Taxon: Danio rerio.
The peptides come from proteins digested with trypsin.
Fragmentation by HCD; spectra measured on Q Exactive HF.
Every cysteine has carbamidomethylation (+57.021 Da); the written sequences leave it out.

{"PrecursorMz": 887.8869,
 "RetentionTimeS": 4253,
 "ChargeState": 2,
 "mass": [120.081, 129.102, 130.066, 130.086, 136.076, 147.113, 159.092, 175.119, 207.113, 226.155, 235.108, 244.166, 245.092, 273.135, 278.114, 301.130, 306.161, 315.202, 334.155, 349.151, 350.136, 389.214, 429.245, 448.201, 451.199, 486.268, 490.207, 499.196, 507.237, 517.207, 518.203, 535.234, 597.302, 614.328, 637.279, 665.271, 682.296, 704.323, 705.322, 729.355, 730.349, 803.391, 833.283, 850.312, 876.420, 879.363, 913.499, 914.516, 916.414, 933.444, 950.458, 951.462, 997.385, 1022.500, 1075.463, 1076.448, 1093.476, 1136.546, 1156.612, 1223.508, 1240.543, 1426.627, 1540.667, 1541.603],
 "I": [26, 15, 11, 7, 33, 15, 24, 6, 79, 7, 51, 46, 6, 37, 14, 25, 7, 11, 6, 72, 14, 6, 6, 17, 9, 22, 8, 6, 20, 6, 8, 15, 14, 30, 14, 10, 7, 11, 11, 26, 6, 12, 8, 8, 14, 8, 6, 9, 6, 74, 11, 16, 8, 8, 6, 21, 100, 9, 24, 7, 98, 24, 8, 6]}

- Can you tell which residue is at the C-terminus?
  K (lysine).

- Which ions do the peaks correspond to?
  147.11: y1 | 244.17: y2 | 315.20: y3 | 429.25: y4 | 486.27: y5 | 614.33: y6 | 729.36: y7 | 876.42: y8 | 933.44: y9 | 1093.48: y10 | 1240.54: y11 | 1426.63: y12 | 1540.67: y13 | 235.11: b2 | 349.15: b3 | 535.23: b4 | 682.30: b5 | 129.10: y1-H2O | 130.09: y1-NH3 | 226.16: y2-H2O | 597.30: y6-NH3 | 916.41: y9-NH3 | 1075.46: y10-H2O | 1076.45: y10-NH3 | 1223.51: y11-NH3 | 518.20: b4-NH3 | 665.27: b5-NH3 | 207.11: a2 | 507.24: a4 | 273.14: internal NW-CO | 278.11: internal YN | 301.13: internal NW | 306.16: internal WF-CO | 334.16: internal WF | 448.20: internal NWF | 120.08: imm. F | 136.08: imm. Y | 159.09: imm. W

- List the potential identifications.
  1. AYNWFCGFDQGNAPK [0.99]

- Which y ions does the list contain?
  y1, y2, y3, y4, y5, y6, y7, y8, y9, y10, y11, y12 and y13.

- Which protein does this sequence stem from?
  Sodium/glucose cotransporter 1 (slc5a1, Q6NWE6), residues 599 to 613.